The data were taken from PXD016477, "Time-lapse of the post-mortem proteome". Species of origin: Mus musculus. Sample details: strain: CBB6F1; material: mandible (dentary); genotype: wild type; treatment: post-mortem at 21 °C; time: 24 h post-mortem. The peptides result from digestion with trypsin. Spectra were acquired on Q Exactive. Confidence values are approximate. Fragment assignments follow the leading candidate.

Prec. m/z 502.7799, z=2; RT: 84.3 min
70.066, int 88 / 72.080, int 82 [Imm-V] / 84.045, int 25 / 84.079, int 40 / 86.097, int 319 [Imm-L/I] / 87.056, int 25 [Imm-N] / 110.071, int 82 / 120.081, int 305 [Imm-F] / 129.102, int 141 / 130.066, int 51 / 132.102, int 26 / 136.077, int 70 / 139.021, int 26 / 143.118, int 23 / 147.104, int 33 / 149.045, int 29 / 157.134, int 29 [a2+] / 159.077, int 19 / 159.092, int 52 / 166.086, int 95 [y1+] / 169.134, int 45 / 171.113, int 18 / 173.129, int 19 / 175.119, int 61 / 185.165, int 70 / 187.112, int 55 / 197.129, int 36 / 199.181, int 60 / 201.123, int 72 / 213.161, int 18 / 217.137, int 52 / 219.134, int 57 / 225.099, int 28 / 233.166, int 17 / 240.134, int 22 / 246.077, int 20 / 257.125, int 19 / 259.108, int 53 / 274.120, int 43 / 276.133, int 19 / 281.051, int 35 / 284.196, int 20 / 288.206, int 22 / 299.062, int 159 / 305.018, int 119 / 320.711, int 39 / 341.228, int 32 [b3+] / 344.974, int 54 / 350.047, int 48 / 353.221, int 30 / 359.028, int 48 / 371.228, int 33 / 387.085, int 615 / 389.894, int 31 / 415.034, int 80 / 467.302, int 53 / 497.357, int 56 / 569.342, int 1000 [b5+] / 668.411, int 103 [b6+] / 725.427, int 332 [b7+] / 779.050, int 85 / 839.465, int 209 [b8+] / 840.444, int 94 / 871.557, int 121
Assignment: ALRLDVGNF [95%]
Monoisotopic mass: 1003.5451 Da
Matched intensity: 44%
Bonds covered: 5 of 8
Taxon: Mus musculus
Measured neutral mass: 1003.545 Da
Order not shown by the fragments: A1-R3, L4-D5